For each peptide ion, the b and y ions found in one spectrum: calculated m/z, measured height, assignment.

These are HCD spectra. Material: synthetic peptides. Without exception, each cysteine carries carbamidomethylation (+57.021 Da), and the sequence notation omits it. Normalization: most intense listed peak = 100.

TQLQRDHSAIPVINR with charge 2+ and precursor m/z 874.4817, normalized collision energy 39
175.119 81 y1
230.114 94 b2
289.162 23 y2
343.198 19 b3
402.246 19 y3
440.225 17 b7 2+
471.256 4 b4
483.741 49 b8 2+
501.314 3 y4
503.793 3 y9 2+
519.260 57 b9 2+
575.802 24 b10 2+
598.367 100 y5
624.328 6 b11 2+
627.357 13 b5
639.357 4 y11 2+
703.387 4 y12 2+
711.451 17 y6
742.384 47 b6
759.929 3 y13 2+
782.488 23 y7
823.958 6 y14 2+
869.520 41 y8
879.443 7 b7
966.475 7 b8
1006.579 70 y9
1037.512 24 b9
1121.606 23 y10
1150.596 27 b10
1346.718 6 b12
1573.844 4 b14

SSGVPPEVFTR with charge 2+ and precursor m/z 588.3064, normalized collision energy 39
175.071 5 b2
175.119 11 y1
232.093 22 b3
276.167 2 y2
326.177 7 y5 2+
331.161 3 b4
374.703 19 y6 2+
423.235 33 y3
522.303 21 y4
651.346 13 y5
748.399 43 y6
845.452 100 y7
1001.541 4 y9

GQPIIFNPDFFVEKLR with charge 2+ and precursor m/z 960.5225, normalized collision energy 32
175.119 6 y1
186.087 37 b2
283.140 21 b3
288.203 4 y2
396.224 21 b4
416.298 10 y3
509.308 10 b5
545.341 8 y4
575.816 7 y9 2+
632.838 5 y10 2+
644.409 4 y5
656.377 4 b6
706.372 3 y11 2+
762.914 6 y12 2+
770.420 2 b7
791.477 7 y6
867.983 15 y14 2+
938.546 30 y7
1053.573 6 y8
1150.625 100 y9
1264.668 44 y10
1411.737 61 y11
1524.821 28 y12
1637.905 3 y13
1734.958 9 y14

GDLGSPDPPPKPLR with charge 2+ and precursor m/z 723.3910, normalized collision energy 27
175.119 2 y1
286.140 2 b3
343.161 2 b4
385.256 2 y3
402.758 42 y7 2+
430.193 31 b5
508.798 7 y9 2+
552.314 2 y10 2+
580.825 2 y11 2+
610.404 2 y5
637.367 7 y12 2+
642.273 28 b7
707.456 2 y6
804.509 100 y7
1016.589 6 y9

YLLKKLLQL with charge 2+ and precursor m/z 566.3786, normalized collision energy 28
132.102 5 y1
260.160 22 y2
277.155 100 b2
371.763 3 y6 2+
373.245 5 y3
390.239 11 b3
428.305 46 y7 2+
436.802 4 b7 2+
484.847 40 y8 2+
486.329 2 y4
500.831 27 b8 2+
518.334 3 b4
614.424 22 y5
646.429 7 b5
742.519 44 y6
759.513 14 b6
855.603 84 y7
872.597 28 b7
968.687 5 y8
1000.655 2 b8

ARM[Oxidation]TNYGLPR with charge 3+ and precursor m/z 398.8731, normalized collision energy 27
136.589 6 y2 2+
175.119 16 y1
193.132 1 y3 2+
238.618 2 b4 2+
272.172 76 y2
295.639 5 b5 2+
303.174 3 y5 2+
375.181 4 b3
377.171 4 b6 2+
385.256 21 y3
442.277 100 y4
476.229 12 b4
562.287 3 y9 2+
590.271 34 b5
605.341 29 y5
719.383 2 y6
753.335 1 b6
810.356 4 b7

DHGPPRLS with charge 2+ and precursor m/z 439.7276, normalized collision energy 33
110.071 18 imm H
253.093 63 b2
310.115 13 b3
330.664 2 b6 2+
375.235 2 y3
382.214 14 y7 2+
387.206 3 b7 2+
472.288 6 y4
569.341 38 y5
626.362 100 y6

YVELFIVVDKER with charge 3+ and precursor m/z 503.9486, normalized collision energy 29
175.119 6 y1
263.139 26 b2
304.162 3 y2
323.680 4 y5 2+
373.214 13 y6 2+
392.182 6 b3
429.756 15 y7 2+
432.257 17 y3
503.290 51 y8 2+
505.266 3 b4
547.283 24 y4
559.832 31 y9 2+
624.353 100 y10 2+
646.352 50 y5
652.334 4 b5
673.888 33 y11 2+
745.420 65 y6
765.418 2 b6
858.504 30 y7
1005.573 20 y8
1118.657 3 y9

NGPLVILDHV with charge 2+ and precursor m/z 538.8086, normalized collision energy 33
118.086 9 y1
172.072 11 b2
255.145 39 y2
269.124 23 b3
370.172 33 y3
382.208 6 b4
453.276 40 y8 2+
481.277 3 b5
483.256 33 y4
596.340 100 y5
695.409 84 y6
808.493 34 y7
905.545 15 y8
962.567 4 y9

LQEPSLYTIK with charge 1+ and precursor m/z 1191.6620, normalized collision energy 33
147.113 10 y1
242.150 29 b2
260.197 10 y2
361.245 19 y3
371.193 24 b3
524.308 59 y4
555.277 6 b5
637.392 17 y5
668.361 29 b6
724.424 7 y6
821.477 100 y7
831.425 21 b7
932.472 23 b8
950.519 14 y8
1045.556 8 b9

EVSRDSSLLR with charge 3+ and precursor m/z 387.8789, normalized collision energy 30
175.119 40 y1
201.147 3 y3 2+
229.118 2 b2
288.203 66 y2
401.287 47 y3
423.743 11 y7 2+
467.259 100 y8 2+
472.251 2 b4
488.319 41 y4
516.793 13 y9 2+
575.351 10 y5
690.378 9 y6

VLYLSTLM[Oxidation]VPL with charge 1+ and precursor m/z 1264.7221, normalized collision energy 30
213.160 43 b2
229.155 43 y2
328.223 7 y3
376.223 100 b3
489.307 50 b4
576.339 9 b5
677.387 29 b6
790.471 19 b7
937.506 21 b8

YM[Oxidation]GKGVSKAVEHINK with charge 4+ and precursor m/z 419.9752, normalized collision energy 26
147.113 10 y1
256.153 10 y4 2+
261.156 15 y2
311.106 10 b2
342.529 15 y9 3+
374.240 15 y3
394.559 5 y11 3+
405.727 20 y7 2+
435.220 15 b12 3+
456.265 100 y13 3+
469.775 10 y8 2+
505.277 95 y14 3+
510.929 15 b14 3+
513.291 25 y9 2+
591.336 30 y11 2+
640.341 10 y5
652.327 15 b12 2+
810.447 5 y7

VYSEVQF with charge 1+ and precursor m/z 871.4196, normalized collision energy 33
166.086 10 y1
263.139 100 b2
294.145 44 y2
350.171 54 b3
393.213 11 y3
479.214 84 b4
578.282 18 b5